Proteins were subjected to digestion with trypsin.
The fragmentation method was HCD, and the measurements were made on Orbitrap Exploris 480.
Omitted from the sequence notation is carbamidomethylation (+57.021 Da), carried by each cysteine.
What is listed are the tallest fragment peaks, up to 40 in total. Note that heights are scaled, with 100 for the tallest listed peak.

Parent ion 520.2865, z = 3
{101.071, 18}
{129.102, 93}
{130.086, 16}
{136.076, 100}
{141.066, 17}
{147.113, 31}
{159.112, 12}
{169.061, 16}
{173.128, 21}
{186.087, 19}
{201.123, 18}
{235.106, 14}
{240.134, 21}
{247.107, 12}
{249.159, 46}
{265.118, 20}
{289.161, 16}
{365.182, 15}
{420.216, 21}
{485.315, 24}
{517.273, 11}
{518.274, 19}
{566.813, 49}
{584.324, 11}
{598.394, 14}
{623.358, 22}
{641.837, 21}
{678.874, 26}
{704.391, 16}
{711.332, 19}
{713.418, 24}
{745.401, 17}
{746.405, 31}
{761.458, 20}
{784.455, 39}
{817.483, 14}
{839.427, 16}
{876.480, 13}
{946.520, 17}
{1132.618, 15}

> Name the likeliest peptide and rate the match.
ANQISVEIKNDLSK
Reliability: 99%

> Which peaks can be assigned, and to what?
imm. Q at 101.071; y1-H2O at 129.102; y1-NH3 at 130.086; y1 at 147.113; b2-NH3 at 169.061; b2 at 186.087; y10(2+) at 566.813; y11(2+) at 623.358; y12-NH3(2+) at 678.874; y6 at 704.391; y7 at 817.483; y8 at 946.520; y10 at 1132.618

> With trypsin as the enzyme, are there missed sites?
1 altogether: after K9.